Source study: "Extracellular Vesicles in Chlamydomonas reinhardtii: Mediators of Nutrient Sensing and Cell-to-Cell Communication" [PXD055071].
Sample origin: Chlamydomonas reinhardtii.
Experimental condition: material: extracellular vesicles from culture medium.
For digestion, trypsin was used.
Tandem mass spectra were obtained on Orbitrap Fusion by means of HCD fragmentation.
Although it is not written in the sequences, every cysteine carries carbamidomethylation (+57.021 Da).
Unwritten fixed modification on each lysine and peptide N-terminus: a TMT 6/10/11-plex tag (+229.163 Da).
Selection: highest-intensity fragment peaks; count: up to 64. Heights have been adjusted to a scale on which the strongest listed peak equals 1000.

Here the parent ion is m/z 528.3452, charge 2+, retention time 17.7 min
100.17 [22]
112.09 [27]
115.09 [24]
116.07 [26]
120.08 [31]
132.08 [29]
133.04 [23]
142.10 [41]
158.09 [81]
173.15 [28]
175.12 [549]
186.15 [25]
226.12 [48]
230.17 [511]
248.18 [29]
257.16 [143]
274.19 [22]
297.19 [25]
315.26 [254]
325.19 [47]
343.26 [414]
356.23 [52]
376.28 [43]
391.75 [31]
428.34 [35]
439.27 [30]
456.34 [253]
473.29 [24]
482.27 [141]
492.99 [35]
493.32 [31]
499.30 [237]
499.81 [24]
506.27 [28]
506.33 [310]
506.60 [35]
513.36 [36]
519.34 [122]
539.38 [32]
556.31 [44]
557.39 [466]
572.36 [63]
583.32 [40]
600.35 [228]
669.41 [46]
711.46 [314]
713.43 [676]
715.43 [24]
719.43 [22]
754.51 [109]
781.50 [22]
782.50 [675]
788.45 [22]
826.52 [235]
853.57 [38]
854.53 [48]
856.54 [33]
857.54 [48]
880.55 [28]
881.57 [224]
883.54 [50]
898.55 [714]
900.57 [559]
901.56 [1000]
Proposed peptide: IITPGAVR, probability 99%
Mods: only the fixed ones
Precursor mass error: +5.4 ppm
Intensity explained: 59%
Bond coverage: 6 of 7
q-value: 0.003
Source protein: FAS1 domain-containing protein (CHLRE_12g492650v5, A0A2K3D1W6)
Location: 548-555
Protein's organism: Chlamydomonas reinhardtii
Order not fixed by the main ion series: P4-G5
Identified fragments:
713.43: y_7
782.50: b_6
175.12: y_1
230.17: intact tag
557.39: b_3
343.26: b_1
711.46: b_5
315.26: a_1
456.34: b_2
499.30: y_5
600.35: y_6
881.57: b_7
257.16: y_2-NH3
482.27: y_5-NH3
519.34: precursor-H2O++
754.51: a_6
158.09: y_1-NH3
226.12: internal PGA
325.19: internal PGAV
583.32: y_6-NH3
853.57: a_7
428.34: a_2
112.09: imm(R-NH3)
274.19: y_2